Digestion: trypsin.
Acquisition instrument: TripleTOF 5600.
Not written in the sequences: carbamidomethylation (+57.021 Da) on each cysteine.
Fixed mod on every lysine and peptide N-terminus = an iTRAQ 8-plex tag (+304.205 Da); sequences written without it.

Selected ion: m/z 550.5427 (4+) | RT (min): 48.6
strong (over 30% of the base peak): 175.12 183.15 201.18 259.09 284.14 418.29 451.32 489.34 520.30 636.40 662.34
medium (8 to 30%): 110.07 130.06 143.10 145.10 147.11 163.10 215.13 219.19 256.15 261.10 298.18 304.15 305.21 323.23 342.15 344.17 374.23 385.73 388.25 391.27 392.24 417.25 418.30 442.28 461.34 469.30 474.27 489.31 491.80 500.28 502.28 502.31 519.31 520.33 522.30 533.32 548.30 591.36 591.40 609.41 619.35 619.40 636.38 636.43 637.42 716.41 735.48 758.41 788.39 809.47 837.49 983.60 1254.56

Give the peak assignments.
175.12 y1, 417.25 y3, 548.30 y4, 662.34 y5, 1254.56 y11, 418.29 b1, 489.34 b2, 636.40 b3, 735.48 b4, 461.34 a2

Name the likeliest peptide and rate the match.
1. IAFVPISGFEGDNMIER | 99%

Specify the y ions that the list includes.
y1, y3, y4, y5 and y11.

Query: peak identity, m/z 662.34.
m/z 662.34 = y5; the last 5 residues (NMIER), charge 1+.

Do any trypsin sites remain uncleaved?
The peptide contains none.